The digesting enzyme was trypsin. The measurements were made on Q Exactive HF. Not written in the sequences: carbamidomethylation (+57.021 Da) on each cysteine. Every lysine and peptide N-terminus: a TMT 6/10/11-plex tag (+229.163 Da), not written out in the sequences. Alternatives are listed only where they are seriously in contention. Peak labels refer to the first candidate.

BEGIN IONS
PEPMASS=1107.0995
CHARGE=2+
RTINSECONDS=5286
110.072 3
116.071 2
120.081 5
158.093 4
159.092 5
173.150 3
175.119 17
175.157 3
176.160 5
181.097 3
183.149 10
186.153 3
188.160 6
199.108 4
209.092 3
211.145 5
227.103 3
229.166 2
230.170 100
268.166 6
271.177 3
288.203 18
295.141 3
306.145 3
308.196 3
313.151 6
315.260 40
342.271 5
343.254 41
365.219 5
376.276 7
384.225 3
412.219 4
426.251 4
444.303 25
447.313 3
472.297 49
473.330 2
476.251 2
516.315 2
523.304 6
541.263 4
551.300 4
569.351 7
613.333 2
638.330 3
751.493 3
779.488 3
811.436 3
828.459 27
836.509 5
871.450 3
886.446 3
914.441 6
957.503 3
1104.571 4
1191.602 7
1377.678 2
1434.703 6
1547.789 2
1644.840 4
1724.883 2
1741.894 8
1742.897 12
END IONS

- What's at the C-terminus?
  Arginine, symbol R.

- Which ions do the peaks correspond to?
  120.081 -> Imm-F, 158.093 -> y1-NH3+, 159.092 -> Imm-W, 175.119 -> y1+, 181.097 -> internal PT-H2O, 183.149 -> internal PL-CO, 199.108 -> internal PT, 209.092 -> internal EP-H2O, 211.145 -> internal PL, 227.103 -> internal EP, 230.170 -> intact tag, 268.166 -> internal PLG, 271.177 -> y2-NH3+, 288.203 -> y2+, 295.141 -> internal PTN-H2O, 308.196 -> internal PPL, 313.151 -> internal PTN, 315.260 -> a1+, 343.254 -> b1+, 365.219 -> internal PPLG, 412.219 -> internal PTNV, 444.303 -> a2+, 472.297 -> b2+, 516.315 -> y4+, 541.263 -> internal PTNVE, 551.300 -> internal PPLGW, 569.351 -> b3+, 613.333 -> y5-NH3+, 638.330 -> internal PPLGWS, 751.493 -> a5+, 779.488 -> b5+, 811.436 -> y7-NH3+, 828.459 -> y7+, 836.509 -> b6+, 871.450 -> y15++, 957.503 -> y8+, 1104.571 -> y9+, 1191.602 -> y10+, 1377.678 -> y11+, 1434.703 -> y12+, 1547.789 -> y13+, 1644.840 -> y14+, 1741.894 -> y15+, 1742.897 -> y15+ 13C

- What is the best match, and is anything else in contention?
  1. IEPPLGWSFEPTNVELR (confident)

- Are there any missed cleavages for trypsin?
  Count: 0.

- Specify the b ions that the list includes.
  b1, b2, b3, b5 and b6.

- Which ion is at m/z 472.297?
  The peak at m/z 472.297 belongs to b2+, i.e. the first 2 residues (IE), charge 1+.